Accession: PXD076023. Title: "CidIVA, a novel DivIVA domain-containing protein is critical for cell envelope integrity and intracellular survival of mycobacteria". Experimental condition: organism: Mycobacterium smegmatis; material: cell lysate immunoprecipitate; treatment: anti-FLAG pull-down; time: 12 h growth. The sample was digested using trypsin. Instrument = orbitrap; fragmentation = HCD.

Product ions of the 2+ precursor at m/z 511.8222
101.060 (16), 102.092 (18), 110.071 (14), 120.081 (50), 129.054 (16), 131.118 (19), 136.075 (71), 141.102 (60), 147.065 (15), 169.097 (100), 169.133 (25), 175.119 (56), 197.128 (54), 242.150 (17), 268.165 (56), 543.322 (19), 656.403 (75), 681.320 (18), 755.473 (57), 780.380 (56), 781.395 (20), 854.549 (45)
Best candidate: PAVVLAVTPR
Confidence: 65%
Alternative assignments: APVVLLTGPR - 25%
The evidence is split between these peptides.
Measured neutral mass: 1021.630 Da
Peak identities, assuming the first: 169.097: b(2) | 656.403: y(6) | 141.102: a(2) | 755.473: y(7) | 268.165: b(3) | 175.119: y(1) | 854.549: y(8) | 543.322: y(5)